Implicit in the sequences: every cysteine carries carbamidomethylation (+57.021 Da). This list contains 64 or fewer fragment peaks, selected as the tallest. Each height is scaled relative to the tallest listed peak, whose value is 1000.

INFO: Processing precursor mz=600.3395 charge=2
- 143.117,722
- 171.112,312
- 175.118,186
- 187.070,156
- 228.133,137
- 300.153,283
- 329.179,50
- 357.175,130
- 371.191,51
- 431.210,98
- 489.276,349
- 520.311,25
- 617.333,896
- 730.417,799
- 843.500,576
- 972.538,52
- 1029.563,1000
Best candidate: AVGELIQSQVR, confident
Modified residues: none
Chemical formula: C51H90N16O17
Calculated mass: 1198.6670 Da
Precursor mass error: -2.1 ppm
Share of listed intensity explained: 97%
Backbone bonds with an ion: 7 of 10
Observed mass: 1198.664 Da
Residues whose order the peaks leave open: A1-V2, S8-V10
Fragment ions: 143.117 (a2), 171.112 (b2), 175.118 (y1), 187.070 (int. GE), 228.133 (b3), 300.153 (int. GEL), 329.179 (a4), 357.175 (b4), 489.276 (y4), 617.333 (y5), 730.417 (y6), 843.500 (y7), 972.538 (y8), 1029.563 (y9)

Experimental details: Digestion protease: trypsin. These spectra were measured on Q Exactive.